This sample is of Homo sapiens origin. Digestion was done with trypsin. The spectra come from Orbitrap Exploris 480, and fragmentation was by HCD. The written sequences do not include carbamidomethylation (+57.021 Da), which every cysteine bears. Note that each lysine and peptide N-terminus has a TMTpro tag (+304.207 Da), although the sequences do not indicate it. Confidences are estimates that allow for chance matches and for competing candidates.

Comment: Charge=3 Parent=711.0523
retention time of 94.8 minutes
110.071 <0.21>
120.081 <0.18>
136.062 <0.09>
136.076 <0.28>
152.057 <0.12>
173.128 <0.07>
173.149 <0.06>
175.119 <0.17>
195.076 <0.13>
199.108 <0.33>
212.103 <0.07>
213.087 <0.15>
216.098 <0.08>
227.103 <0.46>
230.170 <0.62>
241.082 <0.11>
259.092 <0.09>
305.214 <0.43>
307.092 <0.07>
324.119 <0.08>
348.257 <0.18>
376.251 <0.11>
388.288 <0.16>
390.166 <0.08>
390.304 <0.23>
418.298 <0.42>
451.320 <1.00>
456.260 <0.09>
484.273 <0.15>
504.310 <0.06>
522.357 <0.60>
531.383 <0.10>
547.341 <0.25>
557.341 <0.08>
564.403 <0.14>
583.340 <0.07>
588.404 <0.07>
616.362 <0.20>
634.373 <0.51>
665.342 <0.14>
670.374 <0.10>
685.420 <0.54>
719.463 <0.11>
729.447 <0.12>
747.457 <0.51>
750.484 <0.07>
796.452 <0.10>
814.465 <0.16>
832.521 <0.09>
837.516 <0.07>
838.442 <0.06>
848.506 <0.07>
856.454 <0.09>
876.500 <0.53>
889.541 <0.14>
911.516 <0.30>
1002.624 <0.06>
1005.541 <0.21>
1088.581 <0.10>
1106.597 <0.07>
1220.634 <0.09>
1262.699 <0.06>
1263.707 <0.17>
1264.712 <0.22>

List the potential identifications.
LESLEETNPEYAK
P(correct): 99%
Next best: nothing close

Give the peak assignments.
mz,ion
136.076,Y immonium
199.108,int. PE-CO
212.103,int. NP
216.098,int. TN
227.103,int. PE
241.082,int. EE-H2O
259.092,int. EE
305.214,tag ion
390.166,int. PEY
390.304,a1
418.298,b1
451.320,y1
456.260,y5^2
522.357,y2
547.341,b2
616.362,b3-H2O
634.373,b3
685.420,y3
719.463,a4
729.447,b4-H2O
747.457,b4
796.452,y4-H2O
814.465,y4
848.506,a5
876.500,b5
911.516,y5
1005.541,b6
1088.581,b7-H2O
1106.597,b7
1220.634,b8
Probably co-isolated: ILGPGLNK (2+), giving b2 531.383, b3 588.404, y5 832.521, y6 889.541, y7 1002.624